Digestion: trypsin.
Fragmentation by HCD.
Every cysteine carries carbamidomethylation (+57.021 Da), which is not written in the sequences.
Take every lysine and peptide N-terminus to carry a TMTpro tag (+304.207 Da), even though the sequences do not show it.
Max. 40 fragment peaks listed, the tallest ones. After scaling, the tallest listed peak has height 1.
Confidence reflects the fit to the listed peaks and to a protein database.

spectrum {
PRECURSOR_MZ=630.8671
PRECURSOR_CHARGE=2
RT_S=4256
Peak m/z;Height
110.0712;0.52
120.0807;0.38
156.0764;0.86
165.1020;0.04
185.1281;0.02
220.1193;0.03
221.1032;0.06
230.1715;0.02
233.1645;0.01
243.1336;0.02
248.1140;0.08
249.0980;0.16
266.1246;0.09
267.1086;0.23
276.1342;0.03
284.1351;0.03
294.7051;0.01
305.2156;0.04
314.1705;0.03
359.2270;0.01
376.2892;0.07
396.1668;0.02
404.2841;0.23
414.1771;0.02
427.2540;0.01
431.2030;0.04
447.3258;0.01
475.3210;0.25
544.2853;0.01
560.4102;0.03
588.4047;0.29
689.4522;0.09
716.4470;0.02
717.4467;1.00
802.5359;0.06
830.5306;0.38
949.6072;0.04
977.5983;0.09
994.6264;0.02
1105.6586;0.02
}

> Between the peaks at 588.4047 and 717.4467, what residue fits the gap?
A residue mass of 129.0426, that of glutamate (E), matches the observed gap of 129.0420.

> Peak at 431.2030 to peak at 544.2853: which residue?
The distance between the peaks is 113.0823, which fits the residue mass of leucine or isoleucine (L/I), 113.0841.

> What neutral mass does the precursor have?
M = (m/z − 1.00728) × 2 = 1259.720 Da.

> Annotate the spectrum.
110.0712  Imm-H
120.0807  Imm-F
156.0764  y(1)
185.1281  AL internal
243.1336  LE internal
266.1246  y(2)-H2O
267.1086  y(2)-NH3
276.1342  FQ internal
284.1351  y(2)
305.2156  cleaved tag
314.1705  ALE internal
376.2892  a(1)
404.2841  b(1)
414.1771  y(3)-NH3
427.2540  ALEI internal
431.2030  y(3)
447.3258  a(2)
475.3210  b(2)
544.2853  y(4)
560.4102  a(3)
588.4047  b(3)
689.4522  a(4)
717.4467  b(4)
802.5359  a(5)
830.5306  b(5)
949.6072  a(6)
977.5983  b(6)
1105.6586  b(7)

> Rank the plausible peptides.
VALEIFQH
Confidence in the match: 0.99

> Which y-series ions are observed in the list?
y1, y2, y3 and y4.

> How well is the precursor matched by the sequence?
The calculated m/z is 630.8672, so the error is -0.2 ppm.

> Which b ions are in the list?
b1, b2, b3, b4, b5, b6 and b7.